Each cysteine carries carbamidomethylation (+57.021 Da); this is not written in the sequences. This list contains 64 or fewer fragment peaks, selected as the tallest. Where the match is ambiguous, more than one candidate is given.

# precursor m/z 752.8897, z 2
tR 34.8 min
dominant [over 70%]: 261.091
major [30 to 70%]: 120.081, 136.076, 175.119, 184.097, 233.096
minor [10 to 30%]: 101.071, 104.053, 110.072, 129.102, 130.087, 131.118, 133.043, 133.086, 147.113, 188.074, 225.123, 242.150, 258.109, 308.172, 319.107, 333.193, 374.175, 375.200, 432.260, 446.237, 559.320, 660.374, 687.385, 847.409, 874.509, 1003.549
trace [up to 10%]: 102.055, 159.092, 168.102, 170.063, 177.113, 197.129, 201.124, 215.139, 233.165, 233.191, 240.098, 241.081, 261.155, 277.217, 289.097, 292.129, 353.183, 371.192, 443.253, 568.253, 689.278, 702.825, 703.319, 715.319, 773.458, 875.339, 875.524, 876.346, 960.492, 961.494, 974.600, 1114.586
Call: MELQETIK(succ)VWK
Chance of being right: 99%
Next best: n/a
Mods: succinylation on K8; Formula: C68H109N15O21S; Theoretical neutral mass: 1503.7643 Da; Bond coverage: 9 of 10; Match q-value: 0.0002; Organism: Mus musculus; Measured neutral mass: 1503.765 Da; Order not shown by the fragments: M1-E2
Peaks accounted for: 101.071 imm Q; 102.055 imm E; 104.053 imm M; 129.102 y1-H2O; 130.087 y1-NH3; 147.113 y1; 159.092 imm W; 233.096 a2; 261.091 b2; 333.193 y2; 353.183 int(ELQ-H2O); 371.192 int(ELQ); 374.175 b3; 432.260 y3; 443.253 int(TIK(succ)); 660.374 y4; 773.458 y5; 874.509 y6; 1003.549 y7; 1114.586 y8-NH3

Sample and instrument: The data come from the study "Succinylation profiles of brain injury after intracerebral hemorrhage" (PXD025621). The origin of the sample is Mus musculus. Conditions of this sample: strain: C57BL/6; material: brain tissue; treatment: sham (saline injection); time: 3 days after surgery; extract: succinyllysine-enriched peptides. Proteins were proteolysed with trypsin. Fragmentation: HCD; instrument: Q Exactive HF.